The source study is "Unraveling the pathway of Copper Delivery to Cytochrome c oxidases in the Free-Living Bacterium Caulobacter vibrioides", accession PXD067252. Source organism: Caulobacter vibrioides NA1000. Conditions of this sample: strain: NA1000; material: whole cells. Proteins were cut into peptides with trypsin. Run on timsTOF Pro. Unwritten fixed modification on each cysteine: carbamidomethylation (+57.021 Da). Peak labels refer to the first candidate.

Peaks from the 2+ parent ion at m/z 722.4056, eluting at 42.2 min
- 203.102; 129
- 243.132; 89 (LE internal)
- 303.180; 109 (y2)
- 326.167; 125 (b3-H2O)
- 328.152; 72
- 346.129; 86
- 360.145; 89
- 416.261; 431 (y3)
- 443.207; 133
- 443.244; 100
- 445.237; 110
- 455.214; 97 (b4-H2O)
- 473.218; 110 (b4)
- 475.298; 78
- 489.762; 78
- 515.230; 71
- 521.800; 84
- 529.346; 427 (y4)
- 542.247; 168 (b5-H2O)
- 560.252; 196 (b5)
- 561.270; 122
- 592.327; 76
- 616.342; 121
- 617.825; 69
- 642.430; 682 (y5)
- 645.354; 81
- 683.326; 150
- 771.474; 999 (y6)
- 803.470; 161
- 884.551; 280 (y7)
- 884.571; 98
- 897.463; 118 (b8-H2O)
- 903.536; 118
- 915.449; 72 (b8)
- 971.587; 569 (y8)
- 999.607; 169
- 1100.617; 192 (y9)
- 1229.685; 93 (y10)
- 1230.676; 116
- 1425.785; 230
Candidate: LTEESLELLLQR
P(correct): 99%
Mods: none; Elemental formula: C63H110N16O22; Explained intensity: 65%; Cleavages seen: 9 of 11; Measured neutral mass: 1442.797 Da